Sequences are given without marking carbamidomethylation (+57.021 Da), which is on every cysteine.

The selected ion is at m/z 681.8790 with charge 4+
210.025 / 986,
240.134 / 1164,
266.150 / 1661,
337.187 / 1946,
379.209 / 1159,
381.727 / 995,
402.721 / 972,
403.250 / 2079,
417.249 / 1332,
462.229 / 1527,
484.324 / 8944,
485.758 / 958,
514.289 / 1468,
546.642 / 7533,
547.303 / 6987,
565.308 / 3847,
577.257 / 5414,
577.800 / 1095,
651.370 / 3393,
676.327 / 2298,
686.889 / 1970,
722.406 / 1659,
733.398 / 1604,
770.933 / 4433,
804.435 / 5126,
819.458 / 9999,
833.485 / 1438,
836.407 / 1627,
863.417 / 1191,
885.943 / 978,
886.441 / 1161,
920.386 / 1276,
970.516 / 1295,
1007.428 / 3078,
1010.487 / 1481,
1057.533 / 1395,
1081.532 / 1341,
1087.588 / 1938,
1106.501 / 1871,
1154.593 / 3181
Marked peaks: 484.324 [y4], 651.370 [y12²⁺], 686.889 [y13²⁺ +A], 722.406 [y14²⁺ +A], 770.933 [y15²⁺ +P], 514.289 [y15³⁺], 819.458 [y16²⁺ +P], 546.642 [y16³⁺], 379.209 [b4], 565.308 [b6 +SV], 733.398 [b8 +PA], 804.435 [b9 +A], 402.721 [b9²⁺], 1087.588 [b12 +PSV], 547.303 [b6-H2O], 970.516 [b11-H2O], 485.758 [b11-H2O²⁺], 240.134 [internal PAA], 266.150 [internal PPA], 337.187 [internal PAAP]
Plausible peptides:
1) GIHASVPAAPSVPPAAPPPASRPDPVIR (prob. 90%)
Mods: none | Monoisotopic mass: 2723.4871 Da | Mass error: -0.1 ppm | Explained intensity: 66% | Bond coverage: 10 of 27 | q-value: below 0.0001 | Protein match: Phthiocerol/phthiodiolone dimycocerosyl transferase (RAM_03305, A0A9R0NR74) | Residues: 164-191 | Organism: Amycolatopsis mediterranei | Order taken from the database: G1-A4, S5-V6, P7-A8, P10-V12, P17-D24, P25-R28

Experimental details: Organism of origin: Amycolatopsis mediterranei S699. Recorded for this sample: material: cells. Proteins were cut into peptides with trypsin. What were the spectra measured on? Q Exactive.